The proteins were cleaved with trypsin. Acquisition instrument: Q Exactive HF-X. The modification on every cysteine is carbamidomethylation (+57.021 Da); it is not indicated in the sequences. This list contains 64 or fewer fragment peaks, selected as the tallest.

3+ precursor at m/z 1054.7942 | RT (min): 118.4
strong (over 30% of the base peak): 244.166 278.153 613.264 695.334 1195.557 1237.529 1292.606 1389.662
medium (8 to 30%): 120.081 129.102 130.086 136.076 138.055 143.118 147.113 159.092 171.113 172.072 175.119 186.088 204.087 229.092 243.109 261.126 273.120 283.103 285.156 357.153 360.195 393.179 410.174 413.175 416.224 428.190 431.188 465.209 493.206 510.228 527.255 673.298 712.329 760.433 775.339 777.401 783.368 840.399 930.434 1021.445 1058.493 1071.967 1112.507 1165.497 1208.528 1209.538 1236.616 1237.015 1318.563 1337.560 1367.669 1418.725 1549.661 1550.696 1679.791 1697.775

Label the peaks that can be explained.
147.11 y1 +K; 278.15 y2 +M; 393.18 y3 +D; 613.26 y5 +GY; 712.33 y6 +V; 783.37 y7 +A; 930.43 y8 +F; 1058.49 y9 +Q; 1195.56 y10 +H; 1292.61 y11 +P; 1389.66 y12 +P; 695.33 y12++; 775.34 y13++ +C; 1021.45 y17++; 1071.97 y18++ +T; 1208.53 y20++ +SW; 1237.02 y21++ +G; 1318.56 y22++ +Y; 171.11 b2 +VA; 285.16 b3 +N; 527.26 b6 +GGQ; 1337.56 b13; 129.10 y1-H2O; 130.09 y1-NH3; 261.13 y2-NH3; 510.23 b6-NH3; 673.30 b7-NH3; 143.12 a2; 172.07 int NG; 186.09 int AN; 229.09 int NGG; 243.11 int ANG; 357.15 int NGGQ; 120.08 imm. F; 136.08 imm. Y; 159.09 imm. W

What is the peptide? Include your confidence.
VANGGQYGSWTTDEFCPPHQFAVGYDMK (confident)

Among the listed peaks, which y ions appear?
y1, y2, y3, y5, y6, y7, y8, y9, y10, y11, y12, y13, y17, y18, y20, y21 and y22.

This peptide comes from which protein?
Vitelline membrane outer layer protein 1 homolog (DPMN_102641, A0A9D4LJD9, Dreissena polymorpha), residues 33 to 60.

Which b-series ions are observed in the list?
b2, b3, b6 and b13.